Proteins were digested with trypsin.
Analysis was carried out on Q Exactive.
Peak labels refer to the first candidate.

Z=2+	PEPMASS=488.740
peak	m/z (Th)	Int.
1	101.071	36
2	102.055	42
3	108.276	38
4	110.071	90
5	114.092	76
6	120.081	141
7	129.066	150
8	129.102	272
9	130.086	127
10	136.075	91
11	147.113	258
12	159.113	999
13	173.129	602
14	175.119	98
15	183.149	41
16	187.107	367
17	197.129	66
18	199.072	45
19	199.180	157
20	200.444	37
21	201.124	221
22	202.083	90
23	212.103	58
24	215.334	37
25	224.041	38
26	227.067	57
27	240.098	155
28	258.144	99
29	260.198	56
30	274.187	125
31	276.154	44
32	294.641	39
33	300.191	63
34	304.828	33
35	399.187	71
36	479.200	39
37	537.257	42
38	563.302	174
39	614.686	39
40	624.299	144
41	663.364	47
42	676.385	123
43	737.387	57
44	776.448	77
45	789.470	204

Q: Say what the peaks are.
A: 101.071 (Imm-Q); 102.055 (Imm-E); 120.081 (Imm-F); 129.102 (y1-H2O); 130.086 (y1-NH3); 147.113 (y1); 212.103 (a2); 240.098 (b2); 258.144 (y2-H2O); 276.154 (y2); 624.299 (y5); 737.387 (y6)

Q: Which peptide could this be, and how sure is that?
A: (-17.03)-QQISNFEK
Conf.: near certain, 99%

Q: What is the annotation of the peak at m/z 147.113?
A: The peak at m/z 147.113 belongs to y1, i.e. the last residue (K), charge 1+.

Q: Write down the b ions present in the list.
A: b2.